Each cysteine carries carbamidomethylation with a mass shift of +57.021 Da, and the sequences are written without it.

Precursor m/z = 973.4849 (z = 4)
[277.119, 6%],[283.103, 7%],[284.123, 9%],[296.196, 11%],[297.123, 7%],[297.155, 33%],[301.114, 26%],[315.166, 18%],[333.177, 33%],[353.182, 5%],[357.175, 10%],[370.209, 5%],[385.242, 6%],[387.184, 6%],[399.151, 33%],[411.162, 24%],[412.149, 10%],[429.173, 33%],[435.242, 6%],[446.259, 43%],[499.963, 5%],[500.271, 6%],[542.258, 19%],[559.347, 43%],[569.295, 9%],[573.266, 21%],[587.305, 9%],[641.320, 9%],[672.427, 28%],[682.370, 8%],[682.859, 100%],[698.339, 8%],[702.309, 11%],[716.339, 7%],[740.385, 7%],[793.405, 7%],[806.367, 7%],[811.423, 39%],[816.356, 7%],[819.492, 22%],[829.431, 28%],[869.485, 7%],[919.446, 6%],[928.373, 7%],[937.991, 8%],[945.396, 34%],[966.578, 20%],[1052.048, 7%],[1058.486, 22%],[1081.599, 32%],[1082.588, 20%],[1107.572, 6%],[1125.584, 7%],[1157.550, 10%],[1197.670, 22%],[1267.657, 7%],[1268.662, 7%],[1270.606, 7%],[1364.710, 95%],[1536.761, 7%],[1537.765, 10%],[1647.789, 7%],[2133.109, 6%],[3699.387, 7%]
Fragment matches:
y3: 333.177
y4: 446.259
y5: 559.347
y6: 672.427
y7: 819.492
y8: 966.578
y9: 1081.599
y11: 1267.657
y12: 1364.710
y12²⁺: 682.859
y13²⁺: 740.385
y14: 1536.761
b4: 385.242
b5: 500.271
b6: 587.305
b8: 829.431
b11: 1125.584
y3-H2O: 315.166
y15-NH3: 1647.789
b3-H2O: 296.196
b6-H2O: 569.295
b7-H2O: 682.370
b8-H2O: 811.423
b11-H2O: 1107.572
internal FE: 277.119
internal PGE: 284.123
internal PAQ: 297.155
internal QGD: 301.114
internal NEI: 357.175
internal IQQ: 370.209
internal DPGE: 399.151
internal QQGD: 429.173
internal PAQFE: 573.266
internal PAQFEE: 702.309
y11 13C: 1268.662
y14 13C: 1537.765
ID: LTVADSLEPAQFEENEIVIQQGDPGEDFFIILEGK
Probability: 0.90
Chemical formula: C175H268N40O60
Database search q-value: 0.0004
Neutral mass: 3889.910 Da

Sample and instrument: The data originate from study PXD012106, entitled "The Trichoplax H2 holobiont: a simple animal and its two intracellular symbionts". Origin (species): Trichoplax sp. H2. Sample conditions: material: whole animals. Enzymatic digestion was performed using trypsin. Run on Q Exactive, fragmented with HCD.